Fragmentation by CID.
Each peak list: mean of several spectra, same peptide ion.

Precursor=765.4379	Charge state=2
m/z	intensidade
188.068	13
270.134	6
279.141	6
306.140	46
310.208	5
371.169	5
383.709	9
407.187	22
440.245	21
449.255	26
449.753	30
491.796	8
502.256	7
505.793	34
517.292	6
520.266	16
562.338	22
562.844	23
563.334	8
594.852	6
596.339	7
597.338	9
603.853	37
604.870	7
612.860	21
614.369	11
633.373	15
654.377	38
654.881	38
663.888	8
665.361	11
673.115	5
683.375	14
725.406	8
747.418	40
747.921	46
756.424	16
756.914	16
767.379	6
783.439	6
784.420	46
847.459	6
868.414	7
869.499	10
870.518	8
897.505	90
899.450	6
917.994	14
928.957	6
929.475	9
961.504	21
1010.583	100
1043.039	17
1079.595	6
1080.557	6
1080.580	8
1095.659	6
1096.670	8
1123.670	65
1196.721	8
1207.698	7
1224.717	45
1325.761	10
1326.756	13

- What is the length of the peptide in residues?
  14 residues long.

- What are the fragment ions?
  y2 +TW 306.14
y3 +T 407.19
y4 +I 520.27
b6 596.34
b7 +S 683.38
b8 +T 784.42
b9 +L 897.51
b9++ 449.26
b10 +L 1010.58
b10++ 505.79
b11 +I 1123.67
b11++ 562.34
b12 +T 1224.72
b12++ 612.86
b13 +T 1325.76
y4-H2O 502.26
b7-H2O 665.36
b8-H2O++ 383.71
b9-H2O++ 440.25
b12-NH3 1207.70
b12-H2O++ 603.85
b13-H2O++ 654.38
a9 869.50
a11 1095.66
a12 1196.72
prec-H2O++ 756.42
prec-NH3++ 756.91
b9++ 13C 449.75
b11++ 13C 562.84
b13-H2O++ 13C 654.88
b13 13C 1326.76

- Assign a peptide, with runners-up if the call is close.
  ARPSLASTLLITTW
Estimated confidence: 99%